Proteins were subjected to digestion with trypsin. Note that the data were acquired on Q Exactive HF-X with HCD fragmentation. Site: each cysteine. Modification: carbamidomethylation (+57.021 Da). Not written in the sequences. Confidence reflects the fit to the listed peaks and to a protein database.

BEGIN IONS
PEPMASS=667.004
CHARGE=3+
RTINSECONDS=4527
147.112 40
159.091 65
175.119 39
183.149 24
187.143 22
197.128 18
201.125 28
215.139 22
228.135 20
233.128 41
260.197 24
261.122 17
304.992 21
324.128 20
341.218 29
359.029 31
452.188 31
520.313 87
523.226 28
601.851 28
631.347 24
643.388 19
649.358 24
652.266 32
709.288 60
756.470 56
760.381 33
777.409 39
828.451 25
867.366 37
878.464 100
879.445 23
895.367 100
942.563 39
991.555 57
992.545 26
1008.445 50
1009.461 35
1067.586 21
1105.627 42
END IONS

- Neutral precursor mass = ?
  A neutral mass of 1997.990 Da follows from (m/z − 1.00728) × 3.

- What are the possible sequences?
  #1 DAHQAEGWLLTQEPYLK [very high, 99%]

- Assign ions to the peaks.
  147.112 [y1+], 260.197 [y2+], 520.313 [y4+], 649.358 [y5+], 777.409 [y6+], 878.464 [y7+], 991.555 [y8+], 324.128 [b3+], 452.188 [b4+], 523.226 [b5+], 652.266 [b6+], 709.288 [b7+], 895.367 [b8+], 1008.445 [b9+], 631.347 [y5-H2O+], 760.381 [y6-NH3+], 867.366 [a8+], 187.143 [int LT-CO], 197.128 [int LT-H2O], 215.139 [int LT], 233.128 [int PY-CO], 261.122 [int PY], 159.091 [imm W]

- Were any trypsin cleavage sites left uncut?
  Zero missed sites.

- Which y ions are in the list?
  y1, y2, y4, y5, y6, y7 and y8.

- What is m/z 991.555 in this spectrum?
  The identity of the m/z 991.555 peak is y8+: the last 8 residues (LTQEPYLK), charge 1+.

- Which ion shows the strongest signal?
  The ion b8+ gives the peak at m/z 895.367; it corresponds to the first 8 residues (DAHQAEGW), charge 1+.